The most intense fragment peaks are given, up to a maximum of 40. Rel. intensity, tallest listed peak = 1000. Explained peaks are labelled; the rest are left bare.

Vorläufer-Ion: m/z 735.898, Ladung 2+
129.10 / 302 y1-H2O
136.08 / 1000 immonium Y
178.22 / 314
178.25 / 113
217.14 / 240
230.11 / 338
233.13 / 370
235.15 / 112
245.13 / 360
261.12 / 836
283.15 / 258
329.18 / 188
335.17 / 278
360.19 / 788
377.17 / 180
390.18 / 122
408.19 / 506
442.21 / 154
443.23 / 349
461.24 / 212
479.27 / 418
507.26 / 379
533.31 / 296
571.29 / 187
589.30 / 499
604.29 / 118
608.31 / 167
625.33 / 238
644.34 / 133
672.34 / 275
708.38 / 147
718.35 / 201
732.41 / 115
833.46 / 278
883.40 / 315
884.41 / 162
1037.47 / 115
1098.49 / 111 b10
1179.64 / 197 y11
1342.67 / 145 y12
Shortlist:
- KYDAFLASDSIIK (confidence 90%)
Mods: none
Monoisotopic mass: 1469.7766 Da
Explained intensity: 15%
Residues whose order the peaks leave open: D3-S10, I11-K13

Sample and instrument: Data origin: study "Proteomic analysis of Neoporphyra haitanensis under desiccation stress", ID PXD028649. The sample was obtained from Pyropia haitanensis. Experimental condition: material: thalli; treatment: hydrated (control). Peptides were generated by digestion with trypsin. Instrument and fragmentation method: Orbitrap Fusion Lumos, HCD.